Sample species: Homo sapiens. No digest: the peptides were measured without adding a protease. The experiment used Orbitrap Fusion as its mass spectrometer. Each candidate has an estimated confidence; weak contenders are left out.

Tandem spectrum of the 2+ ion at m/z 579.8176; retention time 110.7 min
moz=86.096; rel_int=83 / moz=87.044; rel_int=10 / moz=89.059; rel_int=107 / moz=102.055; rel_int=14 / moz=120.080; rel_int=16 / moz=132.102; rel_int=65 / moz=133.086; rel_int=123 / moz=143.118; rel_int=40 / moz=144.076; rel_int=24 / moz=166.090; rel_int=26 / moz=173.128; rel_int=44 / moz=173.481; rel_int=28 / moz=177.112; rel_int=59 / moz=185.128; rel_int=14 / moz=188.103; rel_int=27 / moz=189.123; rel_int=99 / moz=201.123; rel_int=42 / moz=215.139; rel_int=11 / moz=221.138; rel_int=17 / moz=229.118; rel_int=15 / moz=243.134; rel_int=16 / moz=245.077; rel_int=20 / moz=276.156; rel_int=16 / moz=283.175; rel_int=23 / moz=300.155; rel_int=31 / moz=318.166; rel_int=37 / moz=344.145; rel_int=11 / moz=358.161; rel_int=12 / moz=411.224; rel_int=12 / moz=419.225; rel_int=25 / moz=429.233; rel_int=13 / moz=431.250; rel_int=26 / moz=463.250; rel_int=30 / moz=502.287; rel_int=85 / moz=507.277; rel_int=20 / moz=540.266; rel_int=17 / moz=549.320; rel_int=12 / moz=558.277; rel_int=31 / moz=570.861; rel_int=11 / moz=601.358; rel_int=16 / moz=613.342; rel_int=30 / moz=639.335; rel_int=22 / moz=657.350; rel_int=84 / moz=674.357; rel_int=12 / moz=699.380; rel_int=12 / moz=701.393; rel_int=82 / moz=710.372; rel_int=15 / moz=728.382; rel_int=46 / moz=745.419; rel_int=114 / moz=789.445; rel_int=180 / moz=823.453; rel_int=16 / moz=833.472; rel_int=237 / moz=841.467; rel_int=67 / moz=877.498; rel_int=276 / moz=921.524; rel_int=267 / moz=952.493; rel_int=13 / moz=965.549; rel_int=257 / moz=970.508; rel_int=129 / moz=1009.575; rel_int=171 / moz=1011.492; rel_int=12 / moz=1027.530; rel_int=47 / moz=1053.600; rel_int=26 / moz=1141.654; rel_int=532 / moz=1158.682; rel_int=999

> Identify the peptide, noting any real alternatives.
SLLDEVALEGL (confidence 0.99)

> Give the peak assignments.
| m/z | ion |
|---|---|
| 86.096 | immonium L/I |
| 102.055 | immonium E |
| 132.102 | y(1) |
| 173.128 | a(2) |
| 189.123 | y(2) |
| 201.123 | b(2) |
| 300.155 | y(3)-H2O |
| 318.166 | y(3) |
| 344.145 | int DEV |
| 358.161 | int LDE |
| 411.224 | b(4)-H2O |
| 429.233 | b(4) |
| 431.250 | y(4) |
| 502.287 | y(5) |
| 540.266 | b(5)-H2O |
| 558.277 | b(5) |
| 601.358 | y(6) |
| 639.335 | b(6)-H2O |
| 657.350 | b(6) |
| 710.372 | b(7)-H2O |
| 728.382 | b(7) |
| 823.453 | b(8)-H2O |
| 841.467 | b(8) |
| 952.493 | b(9)-H2O |
| 970.508 | b(9) |
| 1027.530 | b(10) |

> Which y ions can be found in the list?
y1, y2, y3, y4, y5 and y6.

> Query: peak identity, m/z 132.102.
Peak at m/z 132.102, assigned y(1): the last residue (L), charge 1+.

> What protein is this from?
General transcription factor 3C polypeptide 1 (GTF3C1, Q12789), residues 6 to 16.